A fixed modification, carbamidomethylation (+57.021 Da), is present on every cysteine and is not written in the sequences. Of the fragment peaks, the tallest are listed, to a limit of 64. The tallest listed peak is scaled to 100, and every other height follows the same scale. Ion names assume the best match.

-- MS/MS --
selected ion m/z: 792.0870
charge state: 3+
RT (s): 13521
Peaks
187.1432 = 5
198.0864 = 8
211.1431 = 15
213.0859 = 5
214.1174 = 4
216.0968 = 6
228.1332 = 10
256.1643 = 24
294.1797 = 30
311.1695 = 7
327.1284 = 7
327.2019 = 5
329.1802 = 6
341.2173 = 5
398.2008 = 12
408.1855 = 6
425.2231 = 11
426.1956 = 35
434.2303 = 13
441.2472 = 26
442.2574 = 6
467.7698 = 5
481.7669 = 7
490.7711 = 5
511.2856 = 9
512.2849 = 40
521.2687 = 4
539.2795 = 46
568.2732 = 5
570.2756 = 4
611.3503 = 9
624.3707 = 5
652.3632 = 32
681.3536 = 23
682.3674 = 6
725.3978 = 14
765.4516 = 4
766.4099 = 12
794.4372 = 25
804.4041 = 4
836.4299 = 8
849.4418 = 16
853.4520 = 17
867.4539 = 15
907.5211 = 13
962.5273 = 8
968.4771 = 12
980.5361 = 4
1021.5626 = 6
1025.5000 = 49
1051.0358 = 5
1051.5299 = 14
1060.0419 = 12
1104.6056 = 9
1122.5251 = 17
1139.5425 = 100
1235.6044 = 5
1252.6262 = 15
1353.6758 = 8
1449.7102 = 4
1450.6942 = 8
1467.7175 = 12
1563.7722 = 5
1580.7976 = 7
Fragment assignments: 294.1797 (y2+), 441.2472 (y3+), 512.2849 (y4+), 611.3503 (y5+), 725.3978 (y6+), 853.4520 (y7+), 968.4771 (y8+), 1025.5000 (y9+), 1139.5425 (y10+), 570.2756 (y10++), 1252.6262 (y11+), 1353.6758 (y12+), 1467.7175 (y13+), 1580.7976 (y14+), 1060.0419 (y20++), 256.1643 (b3+), 681.3536 (b8+), 794.4372 (b9+), 907.5211 (b10+), 1021.5626 (b11+), 836.4299 (y7-NH3+), 1122.5251 (y10-NH3+), 1235.6044 (y11-NH3+), 1449.7102 (y13-H2O+), 1450.6942 (y13-NH3+), 1563.7722 (y14-NH3+), 1051.0358 (y20-H2O++), 1051.5299 (y20-NH3++), 1104.6056 (b12-H2O+), 198.0864 (internal NT-H2O), 211.1431 (internal LP), 213.0859 (internal PD), 214.1174 (internal NV), 216.0968 (internal NT), 228.1332 (internal IN), 311.1695 (internal INT-H2O), 327.1284 (internal PDGG), 327.2019 (internal GGVI), 329.1802 (internal INT), 341.2173 (internal IIN), 426.1956 (internal PDGGV), 539.2795 (internal PDGGVI)
Suggested sequence: AALPDGGVIINTLNGDQNVAFFK
Assignment confidence: very high
Elemental formula: C107H168N28O33
Monoisotopic mass: 2373.2329 Da
Error: +2.7 ppm
Intensity explained: 78%
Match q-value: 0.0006
Observed mass: 2373.239 Da

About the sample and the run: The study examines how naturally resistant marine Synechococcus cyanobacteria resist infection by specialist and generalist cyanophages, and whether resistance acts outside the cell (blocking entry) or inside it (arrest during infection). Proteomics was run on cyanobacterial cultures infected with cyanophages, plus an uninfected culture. The enzyme used for digestion was trypsin. These are HCD spectra acquired on Q Exactive.